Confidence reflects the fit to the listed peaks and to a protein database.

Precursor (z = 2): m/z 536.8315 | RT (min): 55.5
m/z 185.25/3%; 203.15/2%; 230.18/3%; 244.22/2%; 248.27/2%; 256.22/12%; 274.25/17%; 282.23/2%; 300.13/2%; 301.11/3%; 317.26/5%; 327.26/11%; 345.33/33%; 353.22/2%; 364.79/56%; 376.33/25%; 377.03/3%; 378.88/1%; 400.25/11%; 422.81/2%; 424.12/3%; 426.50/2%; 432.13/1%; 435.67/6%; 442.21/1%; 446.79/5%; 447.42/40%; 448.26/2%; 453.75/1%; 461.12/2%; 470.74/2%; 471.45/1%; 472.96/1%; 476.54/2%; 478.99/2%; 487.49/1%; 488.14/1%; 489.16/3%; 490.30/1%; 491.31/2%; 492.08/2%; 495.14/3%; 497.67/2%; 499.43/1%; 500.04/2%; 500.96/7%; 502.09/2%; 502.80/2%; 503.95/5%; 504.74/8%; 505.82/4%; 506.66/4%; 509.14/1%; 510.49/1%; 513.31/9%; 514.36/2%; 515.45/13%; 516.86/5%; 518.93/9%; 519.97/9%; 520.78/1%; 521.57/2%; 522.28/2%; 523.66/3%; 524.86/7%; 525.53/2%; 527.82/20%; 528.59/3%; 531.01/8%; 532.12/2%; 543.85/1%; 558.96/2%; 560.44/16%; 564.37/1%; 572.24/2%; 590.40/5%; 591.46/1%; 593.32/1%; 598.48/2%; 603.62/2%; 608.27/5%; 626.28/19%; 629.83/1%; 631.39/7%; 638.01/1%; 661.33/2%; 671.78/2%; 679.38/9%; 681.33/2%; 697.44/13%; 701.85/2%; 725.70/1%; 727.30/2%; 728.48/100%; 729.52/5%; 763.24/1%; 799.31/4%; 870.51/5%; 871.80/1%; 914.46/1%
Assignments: 728.48 -> y5 | 364.79 -> y5++ | 447.42 -> y2 | 345.33 -> b4 | 376.33 -> y1 | 527.82 -> prec-H2O++ | 626.28 -> b7 | 274.25 -> b3 | 560.44 -> y3 | 697.44 -> b8 | 256.22 -> b3-H2O | 400.25 -> y6++ | 327.26 -> b4-H2O | 513.31 -> b6 | 679.38 -> b8-H2O | 631.39 -> y4 | 608.27 -> b7-H2O | 317.26 -> a4 | 729.52 -> y5 13C | 870.51 -> y7 | 424.12 -> b5-H2O | 185.25 -> b2-H2O | 514.36 -> b6 13C | 448.26 -> y2 13C
Putative IDs:
1. TTAAPALAK(tmt) (confident)
PTMs: a TMT 6/10/11-plex tag on K9 | Calculated monoisotopic mass: 1071.6491 Da | Cleavages seen: 7 of 8 | Protein match: RNA-binding protein 34 (PAPYR_7736, A0ABQ8UFL6) | Position in protein: 329-337 | Organism: Paratrimastix pyriformis | Observed mass: 1071.648 Da

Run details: The specimen is from Paratrimastix pyriformis. The sample: material: cells; tmt channels: differential centrifugation subcellular fractions (LOPIT). The digesting enzyme was trypsin. Acquisition details: instrument Orbitrap Fusion, fragmentation CID. Low-resolution MS/MS; allow 0.5 m/z on fragment masses.